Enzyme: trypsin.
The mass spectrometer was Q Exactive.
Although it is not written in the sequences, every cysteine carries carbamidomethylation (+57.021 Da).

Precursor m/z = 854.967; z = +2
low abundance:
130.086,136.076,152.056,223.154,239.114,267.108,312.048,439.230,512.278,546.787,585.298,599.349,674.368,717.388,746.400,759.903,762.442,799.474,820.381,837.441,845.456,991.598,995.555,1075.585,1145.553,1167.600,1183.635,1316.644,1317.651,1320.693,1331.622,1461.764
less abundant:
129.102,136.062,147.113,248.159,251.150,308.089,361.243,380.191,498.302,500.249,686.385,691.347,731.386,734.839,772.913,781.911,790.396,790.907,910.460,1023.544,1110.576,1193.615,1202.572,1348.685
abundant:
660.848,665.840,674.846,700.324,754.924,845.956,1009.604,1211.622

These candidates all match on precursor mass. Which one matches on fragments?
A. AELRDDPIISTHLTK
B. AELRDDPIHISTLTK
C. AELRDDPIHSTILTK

Answer A: AELRDDPIISTHLTK. Matched b and y fragment ions: 21 for A, 14 for B and 14 for C.

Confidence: 99%
Peak assignments:
- 147.113: y1
- 248.159: y2
- 361.243: y3
- 498.302: y4
- 599.349: y5
- 686.385: y6
- 799.474: y7
- 1009.604: y9
- 754.924: y13++
- 585.298: b5
- 700.324: b6
- 910.460: b8
- 1023.544: b9
- 512.278: b9++
- 1110.576: b10
- 1211.622: b11
- 1348.685: b12
- 674.846: b12++
- 1461.764: b13
- 731.386: b13++
- 781.911: b14++
- 129.102: y1-H2O
- 130.086: y1-NH3
- 991.598: y9-H2O
- 546.787: b10-H2O++
- 1193.615: b11-H2O
- 665.840: b12-H2O++
- 772.913: b14-H2O++
- 995.555: a9
- 1183.635: a11
- 1320.693: a12
- 845.956: prec-H2O++
- 223.154: internal HL-CO
- 239.114: internal TH
- 251.150: internal HL
- 439.230: internal ISTH
- 500.249: internal LRDD